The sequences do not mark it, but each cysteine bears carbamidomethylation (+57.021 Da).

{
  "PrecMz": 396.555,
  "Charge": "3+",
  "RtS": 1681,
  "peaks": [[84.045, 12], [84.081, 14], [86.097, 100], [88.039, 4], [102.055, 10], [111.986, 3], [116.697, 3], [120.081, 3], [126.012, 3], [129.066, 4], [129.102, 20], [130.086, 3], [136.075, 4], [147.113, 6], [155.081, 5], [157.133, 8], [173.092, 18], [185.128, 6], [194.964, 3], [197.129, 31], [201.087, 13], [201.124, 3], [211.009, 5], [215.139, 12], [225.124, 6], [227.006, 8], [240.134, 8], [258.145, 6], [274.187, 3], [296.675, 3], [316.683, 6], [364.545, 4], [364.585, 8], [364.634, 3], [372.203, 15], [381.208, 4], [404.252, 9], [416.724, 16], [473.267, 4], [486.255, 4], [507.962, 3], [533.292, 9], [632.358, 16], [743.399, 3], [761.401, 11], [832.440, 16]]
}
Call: ELIAEVEKEK (99%)
Mods: none; Chemical formula: C52H90N12O19; Share of listed intensity explained: 76%; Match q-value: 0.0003; Observed mass: 1186.643 Da
Identified fragments:
- 84.045: imm. E-H2O
- 84.081: imm. K-NH3
- 86.097: imm. L/I
- 102.055: a1
- 129.102: y1-H2O
- 130.086: y1-NH3
- 147.113: y1
- 157.133: int(IA-CO)
- 173.092: int(AE-CO)
- 185.128: int(IA)
- 201.087: int(AE)
- 215.139: a2
- 225.124: b2-H2O
- 258.145: y2-H2O
- 316.683: y5²⁺
- 372.203: y6-H2O²⁺
- 381.208: y6²⁺
- 404.252: y3
- 416.724: y7²⁺
- 473.267: y8²⁺
- 486.255: int(EVEK)
- 533.292: y4
- 632.358: y5
- 743.399: y6-H2O
- 761.401: y6
- 832.440: y7

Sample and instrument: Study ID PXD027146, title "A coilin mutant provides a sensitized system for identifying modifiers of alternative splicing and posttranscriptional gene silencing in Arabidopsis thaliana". Source species: Arabidopsis thaliana. Immunoprecipitation-mass spectrometry was used to find proteins that interact with coilin in Arabidopsis. Transgenic seedlings expressing epitope-tagged coilin (coilin-FLAG, FLAG-coilin or coilin-mRed) were used as bait, with anti-FLAG or RFP-trap pull-downs. The sample: strain: Col-0; material: seedlings; time: 2 weeks old. Cleavage enzyme: trypsin. Mass spectrometer Q Exactive, fragmentation HCD.